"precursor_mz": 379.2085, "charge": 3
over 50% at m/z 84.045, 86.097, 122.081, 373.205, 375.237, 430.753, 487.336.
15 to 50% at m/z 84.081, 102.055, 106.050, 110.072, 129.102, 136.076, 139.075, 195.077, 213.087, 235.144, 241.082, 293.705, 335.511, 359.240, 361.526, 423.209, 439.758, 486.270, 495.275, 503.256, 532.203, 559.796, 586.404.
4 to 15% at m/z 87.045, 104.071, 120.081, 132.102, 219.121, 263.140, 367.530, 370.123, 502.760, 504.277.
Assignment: QEEYVKRAL
Assignment confidence: high, 99%
Modified residues: none | Elemental formula: C50H82N14O16 | Precursor mass error: +0.3 ppm | Intensity explained: 64% | From protein: Fructose-bisphosphate aldolase A (ALDOA, P04075) | Protein positions: 325-333
Explained peaks: precursor-H2O^3+ = 373.21 | E-H2O immonium = 84.05 | L/I immonium = 86.10 | y4 = 487.34 | y6^2+ = 375.24 | y7-H2O^2+ = 430.75 | Y immonium = 136.08 | y8-H2O^2+ = 495.28 | E immonium = 102.06 | int(YV-CO) = 235.14 | y7^2+ = 439.76 | b2-NH3 = 241.08 | y5 = 586.40 | y3 = 359.24 | K-NH3 immonium = 84.08 | y5^2+ = 293.71 | b4-H2O = 532.20 | y1 = 132.10 | int(YV) = 263.14 | b8^2+ = 502.76 | y8^2+ = 504.28 | b3-NH3 = 370.12

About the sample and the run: Derived from Homo sapiens. Sample conditions: strain: HMy2.C1R transfected with HLA-B*40:02; material: B lymphoblastoid cells; extract: HLA class I-bound peptides (W6/32 immunoaffinity, acid elution). No protease was added before measurement. Fragment spectra were generated by HCD and measured on Q Exactive.